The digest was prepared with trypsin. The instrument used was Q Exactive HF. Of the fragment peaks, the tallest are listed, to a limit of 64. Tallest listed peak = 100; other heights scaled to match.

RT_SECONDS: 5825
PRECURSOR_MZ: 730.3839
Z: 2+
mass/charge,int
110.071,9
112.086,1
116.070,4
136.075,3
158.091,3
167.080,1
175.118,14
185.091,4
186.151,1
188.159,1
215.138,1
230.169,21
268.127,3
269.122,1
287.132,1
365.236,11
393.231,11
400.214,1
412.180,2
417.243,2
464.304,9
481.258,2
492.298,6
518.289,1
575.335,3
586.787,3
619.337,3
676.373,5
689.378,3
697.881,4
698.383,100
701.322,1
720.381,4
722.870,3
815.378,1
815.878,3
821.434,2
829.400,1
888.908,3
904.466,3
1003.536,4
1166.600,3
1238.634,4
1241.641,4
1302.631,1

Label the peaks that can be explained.
175.12 y1 +R, 417.24 y3 +LE, 518.29 y4 +T, 619.34 y5 +T, 720.38 y6 +T, 821.43 y7 +T, 393.23 b1 +(tmt)-Y, 492.30 b2 +V, 158.09 y1-17, 287.13 y2-17, 400.21 y3-17, 904.47 y8-64, 1003.54 y9-64, 575.34 b3-64, 365.24 a1, 464.30 a2, 698.38 p-64^2, 112.09 imm R-17, 136.08 imm Y, 230.17 cleaved tag

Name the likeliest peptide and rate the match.
(tmt)-YVM(ox)TTTTLER (prob. 99%)